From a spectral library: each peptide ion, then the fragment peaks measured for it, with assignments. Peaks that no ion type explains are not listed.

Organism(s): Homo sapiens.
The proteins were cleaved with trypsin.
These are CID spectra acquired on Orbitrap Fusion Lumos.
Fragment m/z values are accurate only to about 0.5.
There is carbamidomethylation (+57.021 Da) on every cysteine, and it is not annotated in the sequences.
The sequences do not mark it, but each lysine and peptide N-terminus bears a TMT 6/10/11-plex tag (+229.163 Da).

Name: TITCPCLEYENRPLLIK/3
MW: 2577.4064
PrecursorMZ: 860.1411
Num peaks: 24
331.3 12 b1
376.2 24 y1
541.9 69 y7++
545.4 26 b3
688.0 76 y9++
705.3 40 b4
808.9 11 y11++
812.6 100 y5
813.6 9 y5 M+1
854.1 9 parent-H2O+++
883.8 35 b12++
937.7 92 y13++
962.5 12 b6
1017.5 38 y14++
1045.5 14 b15++
1068.1 84 y15++
1075.4 9 b7
1102.1 27 b16++
1124.4 35 y16++
1204.6 42 b8
1211.7 52 y8
1367.7 20 b9
1496.8 23 b10
1874.1 9 y13
Match confidence: secure